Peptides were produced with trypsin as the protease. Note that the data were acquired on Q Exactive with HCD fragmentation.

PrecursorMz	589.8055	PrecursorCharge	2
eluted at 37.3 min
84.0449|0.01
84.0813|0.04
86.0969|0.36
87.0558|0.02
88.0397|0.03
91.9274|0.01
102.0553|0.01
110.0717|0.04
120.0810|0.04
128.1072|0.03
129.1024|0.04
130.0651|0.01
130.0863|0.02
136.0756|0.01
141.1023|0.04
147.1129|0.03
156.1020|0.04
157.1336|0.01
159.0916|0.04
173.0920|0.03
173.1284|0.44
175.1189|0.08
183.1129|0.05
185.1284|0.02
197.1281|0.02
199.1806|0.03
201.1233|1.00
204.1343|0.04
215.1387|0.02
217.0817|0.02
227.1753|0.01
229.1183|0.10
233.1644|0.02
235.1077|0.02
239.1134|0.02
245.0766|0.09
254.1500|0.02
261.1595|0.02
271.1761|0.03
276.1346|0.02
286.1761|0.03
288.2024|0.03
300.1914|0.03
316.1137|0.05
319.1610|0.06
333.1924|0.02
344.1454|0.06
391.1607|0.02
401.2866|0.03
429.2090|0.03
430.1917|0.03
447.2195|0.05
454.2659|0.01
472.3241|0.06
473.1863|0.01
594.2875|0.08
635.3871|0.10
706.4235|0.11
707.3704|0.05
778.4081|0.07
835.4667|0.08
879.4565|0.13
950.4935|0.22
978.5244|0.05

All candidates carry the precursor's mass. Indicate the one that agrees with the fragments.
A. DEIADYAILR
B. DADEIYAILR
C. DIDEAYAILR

It is C, DIDEAYAILR. b and y ions that find a matching peak: 6 for A, 5 for B and 11 for C.

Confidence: almost certain
Identified fragments: 84.0449 imm. E-H2O; 86.0969 imm. L/I; 88.0397 a1; 102.0553 imm. E; 136.0756 imm. Y; 157.1336 int. AI-CO; 175.1189 y1; 185.1284 int. AI; 199.1806 int. IL-CO; 201.1233 a2; 217.0817 int. DE-CO; 227.1753 int. IL; 229.1183 b2; 235.1077 int. AY; 245.0766 int. DE; 271.1761 y2-NH3; 288.2024 y2; 316.1137 int. DEA; 344.1454 b3; 401.2866 y3; 472.3241 y4; 473.1863 b4; 635.3871 y5; 706.4235 y6; 835.4667 y7; 950.4935 y8